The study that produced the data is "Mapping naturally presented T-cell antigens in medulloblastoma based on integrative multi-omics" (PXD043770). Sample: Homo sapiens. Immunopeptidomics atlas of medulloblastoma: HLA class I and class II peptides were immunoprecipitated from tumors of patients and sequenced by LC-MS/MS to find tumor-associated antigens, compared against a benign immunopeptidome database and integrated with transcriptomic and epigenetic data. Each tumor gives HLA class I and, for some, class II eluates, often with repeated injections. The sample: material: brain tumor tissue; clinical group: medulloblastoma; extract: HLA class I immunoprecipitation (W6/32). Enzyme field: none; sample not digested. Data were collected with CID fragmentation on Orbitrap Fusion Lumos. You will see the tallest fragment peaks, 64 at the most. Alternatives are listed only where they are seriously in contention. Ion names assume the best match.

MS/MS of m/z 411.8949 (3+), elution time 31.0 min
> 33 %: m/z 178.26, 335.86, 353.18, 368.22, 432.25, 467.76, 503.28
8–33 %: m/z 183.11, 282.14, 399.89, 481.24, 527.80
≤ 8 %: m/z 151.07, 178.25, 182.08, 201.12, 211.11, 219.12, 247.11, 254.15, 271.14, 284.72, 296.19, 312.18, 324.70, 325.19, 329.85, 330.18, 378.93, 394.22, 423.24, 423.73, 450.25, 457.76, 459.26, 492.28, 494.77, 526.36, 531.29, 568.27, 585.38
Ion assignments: [(296.19, "y4++"), (324.70, "y5++ +G"), (368.22, "y6++ +S"), (432.25, "y7++ +Q"), (467.76, "y8++ +A"), (312.18, "y8+++"), (503.28, "y9++ +A"), (335.86, "y9+++"), (423.24, "y7-H2O++"), (423.73, "y7-NH3++"), (494.77, "y9-NH3++"), (211.11, "b2-H2O"), (282.14, "b3-H2O"), (353.18, "b4-H2O"), (481.24, "b5-H2O"), (568.27, "b6-H2O"), (201.12, "a2"), (271.14, "internal-AAQ")]
Ranking: {"EVAAQSGFIRR": "99%"}
Theoretical neutral mass: 1232.6626 Da
Precursor error: +0.2 ppm
Bond coverage: 6 of 10